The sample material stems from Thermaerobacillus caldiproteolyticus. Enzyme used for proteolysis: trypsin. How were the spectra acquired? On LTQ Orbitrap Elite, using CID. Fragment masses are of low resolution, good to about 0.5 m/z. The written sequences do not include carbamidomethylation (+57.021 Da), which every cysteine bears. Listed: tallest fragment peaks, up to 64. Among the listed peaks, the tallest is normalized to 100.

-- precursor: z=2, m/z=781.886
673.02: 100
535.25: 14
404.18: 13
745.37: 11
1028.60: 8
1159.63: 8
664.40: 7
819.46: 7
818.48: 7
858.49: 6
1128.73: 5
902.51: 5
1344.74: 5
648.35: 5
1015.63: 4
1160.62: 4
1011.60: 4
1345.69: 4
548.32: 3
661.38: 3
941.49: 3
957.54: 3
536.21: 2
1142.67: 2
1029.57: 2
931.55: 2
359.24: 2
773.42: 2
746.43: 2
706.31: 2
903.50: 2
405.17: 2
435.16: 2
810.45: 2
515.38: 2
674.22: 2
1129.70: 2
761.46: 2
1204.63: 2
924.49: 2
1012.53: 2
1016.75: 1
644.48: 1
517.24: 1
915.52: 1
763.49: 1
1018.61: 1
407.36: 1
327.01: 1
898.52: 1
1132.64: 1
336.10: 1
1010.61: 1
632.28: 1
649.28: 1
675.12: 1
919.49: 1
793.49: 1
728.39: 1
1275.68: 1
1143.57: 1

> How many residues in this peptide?
The peptide has 14 residues.

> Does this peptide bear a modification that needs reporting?
No, nothing to report.

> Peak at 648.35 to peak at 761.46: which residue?
Subtraction gives 113.11, which matches the residue mass of leucine or isoleucine (L/I) (113.08).

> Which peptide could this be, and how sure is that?
AFPDNSLGLIMPCK
P(correct): 0.99
Competing matches: n/a

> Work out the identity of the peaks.
404.18 -> y3, 405.17 -> y3 M+1, 535.25 -> y4, 536.21 -> y4 M+1, 648.35 -> y5, 649.28 -> y5 M+1, 673.02 -> y12²⁺, 745.37 -> b7, 761.46 -> y6, 818.48 -> y7, 915.52 -> b9, 931.55 -> y8, 1011.60 -> b10-NH3, 1012.53 -> b10-NH3 M+1, 1028.60 -> b10, 1029.57 -> b10 M+1, 1142.67 -> b11-NH3, 1143.57 -> b11-NH3 M+1, 1159.63 -> b11, 1160.62 -> b11 M+1, 1344.74 -> y12, 1345.69 -> y12 M+1

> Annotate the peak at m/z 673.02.
The identity of the m/z 673.02 peak is y12²⁺: the last 12 residues (PDNSLGLIMPCK), charge 2+.

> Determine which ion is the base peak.
m/z 673.02 is assigned as y12²⁺, that is, the last 12 residues (PDNSLGLIMPCK), charge 2+.

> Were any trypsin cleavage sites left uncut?
There are none.